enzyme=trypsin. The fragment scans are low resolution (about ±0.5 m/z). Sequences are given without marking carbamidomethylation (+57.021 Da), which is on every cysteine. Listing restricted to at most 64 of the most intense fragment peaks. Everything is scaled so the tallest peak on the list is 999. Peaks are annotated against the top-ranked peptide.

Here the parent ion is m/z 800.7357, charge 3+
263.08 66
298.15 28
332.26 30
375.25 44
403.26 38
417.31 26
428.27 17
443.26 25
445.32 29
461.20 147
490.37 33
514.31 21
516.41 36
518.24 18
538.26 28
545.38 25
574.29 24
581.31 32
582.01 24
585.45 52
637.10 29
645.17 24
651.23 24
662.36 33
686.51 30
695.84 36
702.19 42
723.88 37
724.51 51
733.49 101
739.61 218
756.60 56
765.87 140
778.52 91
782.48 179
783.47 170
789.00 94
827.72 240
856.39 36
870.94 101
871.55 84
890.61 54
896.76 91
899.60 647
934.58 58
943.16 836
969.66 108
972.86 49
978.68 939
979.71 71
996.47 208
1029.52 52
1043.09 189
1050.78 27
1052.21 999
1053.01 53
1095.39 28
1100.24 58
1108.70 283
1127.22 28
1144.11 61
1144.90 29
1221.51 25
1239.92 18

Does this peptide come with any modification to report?
Yes, the peptide carries a heavy SILAC label on K23.

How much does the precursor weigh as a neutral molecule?
2399.185 Da. Working: subtract the proton mass 1.00728 from the m/z, then multiply by 3.

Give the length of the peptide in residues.
Residues: 23.

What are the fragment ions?
298.15 → b3
428.27 → y4
445.32 → b4
516.41 → b5
733.49 → y21-18(3+)
739.61 → y21(3+)
827.72 → y15(2+)
870.94 → y16(2+)
899.60 → y17(2+)
943.16 → y18(2+)
969.66 → y19-18(2+)
978.68 → y19(2+)
1052.21 → y20(2+)
1108.70 → y21(2+)
1144.11 → y22(2+)

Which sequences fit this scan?
IAIFASGSGSNFENIVEHVESGK(+8.01), confident, 99%

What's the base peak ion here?
Peak at m/z 1052.21, assigned y20(2+): the last 20 residues (FASGSGSNFENIVEHVESGK), charge 2+.

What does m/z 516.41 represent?
m/z 516.41 is labelled b5, which refers to the first 5 residues (IAIFA), charge 1+.

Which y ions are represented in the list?
y4, y15, y16, y17, y18, y19, y20, y21 and y22.

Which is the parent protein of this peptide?
Phosphoribosylglycinamide formyltransferase (purN, P65897), residues 4 to 26.